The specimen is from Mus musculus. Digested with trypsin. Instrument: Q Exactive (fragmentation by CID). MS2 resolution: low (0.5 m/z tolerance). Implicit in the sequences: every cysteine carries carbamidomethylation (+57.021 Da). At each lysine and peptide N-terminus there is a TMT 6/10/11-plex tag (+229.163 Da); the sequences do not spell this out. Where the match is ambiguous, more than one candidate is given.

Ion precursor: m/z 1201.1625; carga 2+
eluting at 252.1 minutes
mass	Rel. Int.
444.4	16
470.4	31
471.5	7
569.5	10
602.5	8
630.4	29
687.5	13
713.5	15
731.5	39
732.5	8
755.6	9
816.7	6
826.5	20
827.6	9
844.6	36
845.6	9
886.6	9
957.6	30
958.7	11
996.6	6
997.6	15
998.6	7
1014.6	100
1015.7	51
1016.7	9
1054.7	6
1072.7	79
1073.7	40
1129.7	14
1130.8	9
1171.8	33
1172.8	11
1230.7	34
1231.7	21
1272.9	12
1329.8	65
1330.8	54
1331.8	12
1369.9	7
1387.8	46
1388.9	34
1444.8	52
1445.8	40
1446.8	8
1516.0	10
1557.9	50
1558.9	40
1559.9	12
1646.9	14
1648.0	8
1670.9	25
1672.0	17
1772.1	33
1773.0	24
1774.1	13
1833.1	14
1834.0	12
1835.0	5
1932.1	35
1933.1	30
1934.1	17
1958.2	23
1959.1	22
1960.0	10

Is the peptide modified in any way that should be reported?
No.

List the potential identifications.
TLWTILDVTDQMWVPVVR (confidence 99%)

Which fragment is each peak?
  444.4 b2
  470.4 y4
  471.5 y4 iso1
  569.5 y5
  602.5 a3
  630.4 b3
  713.5 b4-H2O
  731.5 b4
  732.5 b4 iso1
  755.6 y6
  816.7 a5
  826.5 b5-H2O
  827.6 b5-H2O iso1
  844.6 b5
  845.6 b5 iso1
  886.6 y7
  957.6 b6
  958.7 b6 iso1
  996.6 y8-H2O
  997.6 y8-NH3
  998.6 y8-NH3 iso1
  1014.6 y8
  1015.7 y8 iso1
  1054.7 b7-H2O
  1072.7 b7
  1073.7 b7 iso1
  1129.7 y9
  1130.8 y9 iso1
  1171.8 b8
  1172.8 b8 iso1
  1230.7 y10
  1231.7 y10 iso1
  1272.9 b9
  1329.8 y11
  1330.8 y11 iso1
  1369.9 b10-H2O
  1387.8 b10
  1388.9 b10 iso1
  1444.8 y12
  1445.8 y12 iso1
  1516.0 b11
  1557.9 y13
  1558.9 y13 iso1
  1646.9 b12
  1648.0 b12 iso1
  1670.9 y14
  1672.0 y14 iso1
  1772.1 y15
  1773.0 y15 iso1
  1833.1 b13
  1834.0 b13 iso1
  1932.1 b14
  1933.1 b14 iso1
  1958.2 y16
  1959.1 y16 iso1

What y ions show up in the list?
y4, y5, y6, y7, y8, y9, y10, y11, y12, y13, y14, y15 and y16.

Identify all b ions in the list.
b2, b3, b4, b5, b6, b7, b8, b9, b10, b11, b12, b13 and b14.

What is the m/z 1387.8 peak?
m/z 1387.8 is assigned as b10, that is, the first 10 residues (TLWTILDVTD), charge 1+.